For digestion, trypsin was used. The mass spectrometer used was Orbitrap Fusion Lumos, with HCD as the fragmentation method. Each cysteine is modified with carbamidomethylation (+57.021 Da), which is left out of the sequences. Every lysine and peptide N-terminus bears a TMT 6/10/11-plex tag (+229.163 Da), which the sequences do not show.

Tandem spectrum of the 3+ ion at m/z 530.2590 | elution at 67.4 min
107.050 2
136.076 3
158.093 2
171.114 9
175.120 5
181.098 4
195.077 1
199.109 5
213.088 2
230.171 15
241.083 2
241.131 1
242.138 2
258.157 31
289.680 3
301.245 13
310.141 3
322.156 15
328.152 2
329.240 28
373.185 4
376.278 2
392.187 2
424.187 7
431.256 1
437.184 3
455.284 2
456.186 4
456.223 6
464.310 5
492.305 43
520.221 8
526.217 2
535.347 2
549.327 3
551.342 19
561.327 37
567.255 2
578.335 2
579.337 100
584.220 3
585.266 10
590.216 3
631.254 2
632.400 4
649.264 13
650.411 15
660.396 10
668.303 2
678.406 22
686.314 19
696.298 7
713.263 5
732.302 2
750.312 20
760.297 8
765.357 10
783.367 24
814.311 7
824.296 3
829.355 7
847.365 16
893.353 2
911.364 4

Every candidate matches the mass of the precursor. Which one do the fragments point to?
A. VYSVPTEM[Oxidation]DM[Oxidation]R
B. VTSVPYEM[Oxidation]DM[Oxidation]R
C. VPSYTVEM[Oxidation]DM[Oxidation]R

A fits best.

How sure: 0.99
Peak assignments:
| m/z | ion |
|---|---|
| 175.120 | y1+ |
| 322.156 | y2+ |
| 437.184 | y3+ |
| 584.220 | y4+ |
| 713.263 | y5+ |
| 814.311 | y6+ |
| 911.364 | y7+ |
| 456.186 | y7++ |
| 329.240 | b1+ |
| 492.305 | b2+ |
| 579.337 | b3+ |
| 678.406 | b4+ |
| 158.093 | y1-NH3+ |
| 258.157 | y2-CH4SO+ |
| 373.185 | y3-CH4SO+ |
| 520.221 | y4-CH4SO+ |
| 649.264 | y5-CH4SO+ |
| 750.312 | y6-CH4SO+ |
| 847.365 | y7-CH4SO+ |
| 893.353 | y7-H2O+ |
| 424.187 | y7-CH4SO++ |
| 561.327 | b3-H2O+ |
| 660.396 | b4-H2O+ |
| 301.245 | a1+ |
| 464.310 | a2+ |
| 551.342 | a3+ |
| 650.411 | a4+ |
| 171.114 | PT-CO internal |
| 181.098 | PT-H2O internal |
| 199.109 | PT internal |
| 310.141 | PTE-H2O internal |
| 328.152 | PTE internal |
| 590.216 | PTEM[Oxidation]D internal |
| 136.076 | Imm-Y |
| 230.171 | cleaved tag |